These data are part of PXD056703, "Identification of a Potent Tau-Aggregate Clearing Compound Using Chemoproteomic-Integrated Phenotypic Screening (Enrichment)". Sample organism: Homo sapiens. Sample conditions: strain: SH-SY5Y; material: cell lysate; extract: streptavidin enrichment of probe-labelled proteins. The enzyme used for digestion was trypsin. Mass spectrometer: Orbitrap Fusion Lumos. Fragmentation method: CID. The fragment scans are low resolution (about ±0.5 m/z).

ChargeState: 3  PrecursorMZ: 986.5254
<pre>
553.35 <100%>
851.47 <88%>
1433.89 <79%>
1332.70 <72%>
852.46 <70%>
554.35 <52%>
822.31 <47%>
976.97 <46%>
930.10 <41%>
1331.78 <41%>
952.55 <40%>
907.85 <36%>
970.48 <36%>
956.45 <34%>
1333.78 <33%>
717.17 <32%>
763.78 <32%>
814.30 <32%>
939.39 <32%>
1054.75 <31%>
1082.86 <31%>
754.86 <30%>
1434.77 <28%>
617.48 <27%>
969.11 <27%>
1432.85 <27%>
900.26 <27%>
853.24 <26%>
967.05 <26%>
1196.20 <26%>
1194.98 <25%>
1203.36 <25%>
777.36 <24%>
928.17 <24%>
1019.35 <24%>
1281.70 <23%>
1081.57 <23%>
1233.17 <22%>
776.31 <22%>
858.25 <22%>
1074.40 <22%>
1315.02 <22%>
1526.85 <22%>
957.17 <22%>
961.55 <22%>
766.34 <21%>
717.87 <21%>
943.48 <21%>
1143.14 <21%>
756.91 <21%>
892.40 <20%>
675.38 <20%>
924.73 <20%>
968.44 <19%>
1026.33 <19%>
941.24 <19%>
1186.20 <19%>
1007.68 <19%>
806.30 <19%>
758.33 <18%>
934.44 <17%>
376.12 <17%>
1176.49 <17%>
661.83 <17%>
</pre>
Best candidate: (tmt)-LLYGESPWGVTPISFETPSNPPLAR
Confidence in the match: highly likely, 90%
Formula: C135[13C]4H210N31[15N]O39; Calculated monoisotopic mass: 2956.5537 Da; Precursor mass error: +0.2 ppm; Intensity explained: 30%; Backbone bonds with an ion: 7 of 24; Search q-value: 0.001; Protein's organism: Homo sapiens; Precursor neutral mass: 2956.554 Da; Order not shown by the fragments: L1-V10, P12-I13, S14-F15, P18-N20, P21-R25
Peak annotations: 553.35: y5 | 763.78: y14++ | 814.30: y15++ | 822.31: b13++ | 851.47: y8 | 892.40: b6 or y17++ | 930.10: b15-H2O++ | 934.44: y9-H2O | 939.39: b15++ | 952.55: y9 | 961.55: a7 | 1081.57: y10 | 1203.36: b20++ | 1331.78: b10 | 1432.85: b11